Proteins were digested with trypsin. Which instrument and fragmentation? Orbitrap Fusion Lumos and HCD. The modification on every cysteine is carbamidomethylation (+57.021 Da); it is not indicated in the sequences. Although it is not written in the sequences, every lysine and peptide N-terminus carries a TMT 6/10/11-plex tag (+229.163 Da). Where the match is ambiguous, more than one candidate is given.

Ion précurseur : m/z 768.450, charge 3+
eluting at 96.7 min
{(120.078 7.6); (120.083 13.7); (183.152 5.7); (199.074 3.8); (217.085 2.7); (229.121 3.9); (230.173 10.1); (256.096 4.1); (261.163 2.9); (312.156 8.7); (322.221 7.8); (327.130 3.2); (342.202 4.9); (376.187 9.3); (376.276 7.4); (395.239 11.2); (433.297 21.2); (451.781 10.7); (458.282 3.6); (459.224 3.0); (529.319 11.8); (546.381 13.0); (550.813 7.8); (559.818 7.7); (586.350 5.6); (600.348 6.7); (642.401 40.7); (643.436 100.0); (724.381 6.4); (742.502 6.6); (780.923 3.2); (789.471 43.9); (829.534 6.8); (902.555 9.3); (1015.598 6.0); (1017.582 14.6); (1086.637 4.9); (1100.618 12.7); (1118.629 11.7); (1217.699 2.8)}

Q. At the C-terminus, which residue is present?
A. The residue is lysine (K).

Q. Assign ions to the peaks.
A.
m/z 120.083: imm F
m/z 199.074: int. DT-18
m/z 217.085: int. DT
m/z 229.121: int. LD
m/z 230.173: tag ion
m/z 261.163: int. IF
m/z 322.221: y4(2+)
m/z 376.187: int. FLD
m/z 376.276: y1
m/z 433.297: y2
m/z 458.282: b2
m/z 529.319: b3
m/z 546.381: y3
m/z 642.401: b4
m/z 643.436: y4
m/z 742.502: y5
m/z 789.471: b5
m/z 829.534: y6
m/z 902.555: b6
m/z 1015.598: y8
m/z 1017.582: b7
m/z 1086.637: y9
m/z 1100.618: b8-18
m/z 1118.629: b8
m/z 1217.699: b9

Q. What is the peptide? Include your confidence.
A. EVAIFLDTVAGESVPLGK
Match probability: 99%